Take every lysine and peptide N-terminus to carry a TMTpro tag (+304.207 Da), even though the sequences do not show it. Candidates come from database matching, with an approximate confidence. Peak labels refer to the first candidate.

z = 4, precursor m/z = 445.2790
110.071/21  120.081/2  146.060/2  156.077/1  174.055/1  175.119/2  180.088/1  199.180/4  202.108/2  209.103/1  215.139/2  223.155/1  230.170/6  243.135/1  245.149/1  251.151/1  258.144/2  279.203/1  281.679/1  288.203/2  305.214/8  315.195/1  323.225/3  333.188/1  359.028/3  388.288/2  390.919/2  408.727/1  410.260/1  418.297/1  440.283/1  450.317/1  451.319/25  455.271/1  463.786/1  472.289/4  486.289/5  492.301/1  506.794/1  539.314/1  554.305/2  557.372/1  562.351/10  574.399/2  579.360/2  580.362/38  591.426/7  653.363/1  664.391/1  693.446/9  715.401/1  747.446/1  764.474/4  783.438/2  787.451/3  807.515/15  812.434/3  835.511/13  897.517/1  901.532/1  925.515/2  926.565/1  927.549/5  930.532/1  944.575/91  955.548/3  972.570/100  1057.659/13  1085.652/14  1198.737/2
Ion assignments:
- 451.32: y1
- 580.36: y2
- 693.45: y3
- 574.40: b2
- 764.47: b3
- 835.51: b4
- 972.57: b5
- 1085.65: b6
- 1198.74: b7
- 664.39: b8²⁺
- 562.35: y2-H2O
- 281.68: y2-H2O²⁺
- 926.57: y5-NH3
- 463.79: y5-NH3²⁺
- 557.37: b2-NH3
- 747.45: b3-NH3
- 955.55: b5-NH3
- 807.52: a4
- 944.58: a5
- 1057.66: a6
- 209.10: int(AH)
- 215.14: int(IE-CO)
- 223.16: int(HL-CO)
- 243.14: int(IE)
- 251.15: int(HL)
- 110.07: H immonium
- 305.21: whole tag
What it could be: {"RLW[Trp->Kynurenin]AHLIEK": "strong"}
Molecular formula: C70[13C]14H138N18[15N]4O19; Error: +0.5 ppm; Intensity explained: 81%; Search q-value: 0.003; Source protein: Methylmalonyl-CoA mutase, mitochondrial (Mmut, P16332); Species: Mus musculus

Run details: The sample analysed here came from Mus musculus. Experimental condition: strain: C57BL/6J; genotype: wild type; mixed in run: ages 6, 15, 24 and 30 months. Proteolysis was carried out with trypsin. The spectra were recorded on Orbitrap Fusion Lumos.